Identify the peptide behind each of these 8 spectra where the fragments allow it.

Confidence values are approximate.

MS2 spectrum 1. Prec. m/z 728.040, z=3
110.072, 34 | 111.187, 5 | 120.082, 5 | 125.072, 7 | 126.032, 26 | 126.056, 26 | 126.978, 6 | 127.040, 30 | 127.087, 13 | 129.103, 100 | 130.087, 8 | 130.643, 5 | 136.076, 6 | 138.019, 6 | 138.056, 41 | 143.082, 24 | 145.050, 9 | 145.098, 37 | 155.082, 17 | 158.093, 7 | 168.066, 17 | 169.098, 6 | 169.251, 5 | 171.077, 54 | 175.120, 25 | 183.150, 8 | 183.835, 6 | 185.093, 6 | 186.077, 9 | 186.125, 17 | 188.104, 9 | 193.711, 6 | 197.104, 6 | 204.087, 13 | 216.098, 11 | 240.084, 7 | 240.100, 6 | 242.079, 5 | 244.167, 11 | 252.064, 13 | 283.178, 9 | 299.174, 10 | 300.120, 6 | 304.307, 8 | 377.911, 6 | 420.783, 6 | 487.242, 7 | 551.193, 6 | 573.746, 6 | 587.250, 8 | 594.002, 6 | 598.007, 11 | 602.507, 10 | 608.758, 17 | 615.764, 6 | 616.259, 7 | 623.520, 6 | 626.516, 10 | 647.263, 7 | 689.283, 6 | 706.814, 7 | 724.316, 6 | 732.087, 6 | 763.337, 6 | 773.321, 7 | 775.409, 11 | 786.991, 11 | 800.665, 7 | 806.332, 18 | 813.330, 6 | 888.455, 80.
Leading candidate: none found

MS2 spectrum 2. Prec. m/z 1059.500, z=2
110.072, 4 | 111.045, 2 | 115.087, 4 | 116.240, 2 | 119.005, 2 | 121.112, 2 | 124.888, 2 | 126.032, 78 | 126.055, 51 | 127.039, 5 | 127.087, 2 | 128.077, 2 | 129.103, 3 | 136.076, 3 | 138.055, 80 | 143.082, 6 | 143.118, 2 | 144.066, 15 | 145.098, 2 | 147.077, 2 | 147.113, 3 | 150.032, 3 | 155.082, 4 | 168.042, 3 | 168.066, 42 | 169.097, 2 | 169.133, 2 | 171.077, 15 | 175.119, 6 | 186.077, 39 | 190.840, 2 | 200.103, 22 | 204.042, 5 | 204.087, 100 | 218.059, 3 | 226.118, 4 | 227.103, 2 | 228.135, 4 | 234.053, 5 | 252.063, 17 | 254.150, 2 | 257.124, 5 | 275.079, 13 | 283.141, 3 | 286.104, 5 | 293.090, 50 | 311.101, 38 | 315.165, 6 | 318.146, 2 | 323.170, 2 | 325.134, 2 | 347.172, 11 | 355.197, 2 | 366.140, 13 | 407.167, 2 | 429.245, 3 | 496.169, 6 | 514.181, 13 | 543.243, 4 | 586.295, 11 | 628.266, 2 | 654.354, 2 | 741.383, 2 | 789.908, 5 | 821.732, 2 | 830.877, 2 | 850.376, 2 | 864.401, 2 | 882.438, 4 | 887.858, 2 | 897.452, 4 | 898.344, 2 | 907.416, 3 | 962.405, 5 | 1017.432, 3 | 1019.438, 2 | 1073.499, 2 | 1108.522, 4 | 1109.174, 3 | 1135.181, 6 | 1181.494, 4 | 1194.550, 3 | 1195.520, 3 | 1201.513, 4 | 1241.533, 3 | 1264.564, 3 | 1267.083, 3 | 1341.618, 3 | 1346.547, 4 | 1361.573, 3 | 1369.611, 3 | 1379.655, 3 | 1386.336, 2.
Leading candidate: not identified

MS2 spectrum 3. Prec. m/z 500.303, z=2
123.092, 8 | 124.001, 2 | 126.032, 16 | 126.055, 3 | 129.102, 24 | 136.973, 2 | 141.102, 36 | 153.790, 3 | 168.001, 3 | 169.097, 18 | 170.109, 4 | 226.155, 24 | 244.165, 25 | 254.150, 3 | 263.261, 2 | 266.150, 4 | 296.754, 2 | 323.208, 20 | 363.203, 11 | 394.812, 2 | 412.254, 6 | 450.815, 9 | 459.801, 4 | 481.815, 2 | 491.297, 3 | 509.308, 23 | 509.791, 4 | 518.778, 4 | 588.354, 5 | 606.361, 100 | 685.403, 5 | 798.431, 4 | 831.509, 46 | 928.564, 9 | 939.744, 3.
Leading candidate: APPKPPPAPK
Estimated confidence: secure, 99%
Elemental formula: C48H78N12O11; Species: Exaiptasia diaphana
Marked peaks: 606.36 is y6; 831.51 is y8; 141.10 is a2; 244.17 is y2; 226.16 is y2-H2O; 129.10 is y1-H2O; 509.31 is y5; 323.21 is int PPK; 169.10 is b2; 363.20 is int PPPA; 928.56 is y9; 412.25 is y4; 588.35 is b6; 685.40 is b7; 266.15 is b3; 491.30 is b5

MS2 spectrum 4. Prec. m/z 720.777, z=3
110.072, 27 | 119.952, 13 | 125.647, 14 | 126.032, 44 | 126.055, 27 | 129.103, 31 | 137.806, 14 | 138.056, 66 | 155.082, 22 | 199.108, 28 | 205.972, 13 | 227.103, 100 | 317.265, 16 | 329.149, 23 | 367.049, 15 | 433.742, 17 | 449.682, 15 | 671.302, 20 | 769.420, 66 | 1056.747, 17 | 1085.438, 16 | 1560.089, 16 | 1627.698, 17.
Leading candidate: not identified

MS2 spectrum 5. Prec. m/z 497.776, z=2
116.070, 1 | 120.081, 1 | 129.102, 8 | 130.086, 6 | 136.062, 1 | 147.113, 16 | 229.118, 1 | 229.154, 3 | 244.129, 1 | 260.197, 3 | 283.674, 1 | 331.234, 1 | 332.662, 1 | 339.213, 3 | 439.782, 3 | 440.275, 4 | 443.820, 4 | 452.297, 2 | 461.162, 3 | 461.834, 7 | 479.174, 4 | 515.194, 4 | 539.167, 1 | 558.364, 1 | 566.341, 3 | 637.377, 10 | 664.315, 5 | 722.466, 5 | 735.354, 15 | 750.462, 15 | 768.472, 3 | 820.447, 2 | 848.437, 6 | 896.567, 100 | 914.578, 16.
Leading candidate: RIS[Phospho]INALK
Estimated confidence: probable, 90%
Elemental formula: C40H76N13O14P; Species: Exaiptasia diaphana
Marked peaks: 147.11 is y1; 750.46 is b7-H3PO4; 735.35 is b6; 637.38 is b6-H3PO4; 129.10 is y1-H2O; 848.44 is b7; 130.09 is y1-NH3; 664.32 is b5; 260.20 is y2; 566.34 is b5-H3PO4; 339.21 is b3-H3PO4; 452.30 is b4-H3PO4; 820.45 is a7; 332.66 is b5(2+); 558.36 is y5; 331.23 is y3; 283.67 is b5-H3PO4(2+)

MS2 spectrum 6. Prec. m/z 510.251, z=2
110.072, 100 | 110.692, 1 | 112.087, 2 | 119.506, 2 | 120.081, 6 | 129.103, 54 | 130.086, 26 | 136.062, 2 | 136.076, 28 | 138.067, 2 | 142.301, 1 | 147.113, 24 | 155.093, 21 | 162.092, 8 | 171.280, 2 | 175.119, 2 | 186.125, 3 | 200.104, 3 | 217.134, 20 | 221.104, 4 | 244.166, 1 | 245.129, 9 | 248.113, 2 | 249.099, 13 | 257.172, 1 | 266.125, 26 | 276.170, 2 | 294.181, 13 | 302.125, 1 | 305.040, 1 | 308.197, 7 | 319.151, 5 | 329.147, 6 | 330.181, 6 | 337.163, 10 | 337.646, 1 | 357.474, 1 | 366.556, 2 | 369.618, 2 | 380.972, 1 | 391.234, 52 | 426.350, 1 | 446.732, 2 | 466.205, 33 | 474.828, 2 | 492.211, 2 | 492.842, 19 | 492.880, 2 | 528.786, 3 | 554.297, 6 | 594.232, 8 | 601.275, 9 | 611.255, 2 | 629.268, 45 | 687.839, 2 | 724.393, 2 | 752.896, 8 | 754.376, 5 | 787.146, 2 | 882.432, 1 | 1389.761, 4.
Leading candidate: HQAEYPFK
Estimated confidence: secure, 99%
Elemental formula: C48H66N12O13; Species: Exaiptasia diaphana
Marked peaks: 110.07 is Imm-H; 129.10 is y1-H2O; 391.23 is y3; 629.27 is b5; 466.21 is b4; 136.08 is Imm-Y; 266.13 is b2; 130.09 is y1-NH3; 147.11 is y1; 217.13 is int PF-CO; 294.18 is y2; 249.10 is b2-NH3; 337.16 is b3; 601.28 is a5; 245.13 is int PF; 120.08 is Imm-F; 329.15 is int QAE; 554.30 is y4; 754.38 is y6; 319.15 is b3-H2O; 200.10 is int QA; 492.21 is int QAEY; 276.17 is y2-H2O; 248.11 is b2-H2O; 611.26 is b5-H2O; 882.43 is y7

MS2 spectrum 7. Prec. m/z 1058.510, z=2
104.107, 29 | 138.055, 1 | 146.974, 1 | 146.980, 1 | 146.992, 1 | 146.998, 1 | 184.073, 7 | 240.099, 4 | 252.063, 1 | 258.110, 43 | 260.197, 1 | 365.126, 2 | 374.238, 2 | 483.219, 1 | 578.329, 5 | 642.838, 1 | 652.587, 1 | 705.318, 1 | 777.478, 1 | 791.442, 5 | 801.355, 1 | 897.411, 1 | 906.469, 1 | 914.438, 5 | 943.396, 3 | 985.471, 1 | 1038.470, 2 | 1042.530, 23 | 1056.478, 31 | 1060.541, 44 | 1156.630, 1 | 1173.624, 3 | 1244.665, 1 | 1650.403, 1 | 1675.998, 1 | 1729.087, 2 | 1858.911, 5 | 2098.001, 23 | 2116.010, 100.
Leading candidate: no reliable match

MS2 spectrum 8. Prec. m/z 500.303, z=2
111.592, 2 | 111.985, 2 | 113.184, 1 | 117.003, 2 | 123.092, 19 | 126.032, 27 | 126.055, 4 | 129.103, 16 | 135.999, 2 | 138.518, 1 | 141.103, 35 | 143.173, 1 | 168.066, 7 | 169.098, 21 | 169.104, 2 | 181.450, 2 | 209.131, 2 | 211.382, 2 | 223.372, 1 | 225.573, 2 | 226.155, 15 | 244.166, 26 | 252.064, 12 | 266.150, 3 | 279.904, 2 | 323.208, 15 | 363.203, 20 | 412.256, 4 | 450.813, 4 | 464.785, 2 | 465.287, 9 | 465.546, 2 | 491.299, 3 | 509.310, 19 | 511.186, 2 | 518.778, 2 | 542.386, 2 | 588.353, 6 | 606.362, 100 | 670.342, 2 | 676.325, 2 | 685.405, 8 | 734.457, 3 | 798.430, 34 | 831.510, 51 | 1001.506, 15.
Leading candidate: APPKPPPAPK
Estimated confidence: secure, 99%
Elemental formula: C48H78N12O11; Species: Exaiptasia diaphana
Marked peaks: 606.36 is y6; 831.51 is y8; 141.10 is a2; 244.17 is y2; 169.10 is b2; 363.20 is int PPPA; 509.31 is y5; 129.10 is y1-H2O; 226.16 is y2-H2O; 323.21 is int PPK; 685.41 is b7; 588.35 is b6; 412.26 is y4; 266.15 is b3; 734.46 is y7; 491.30 is b5; 464.79 is y9(2+)

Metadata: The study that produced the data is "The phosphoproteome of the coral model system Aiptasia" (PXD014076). The sample is from Exaiptasia diaphana. Peptides were produced with trypsin as the protease. Peaks come from MaxQuant's processed lists, in which most multiply charged fragments are given as 1+.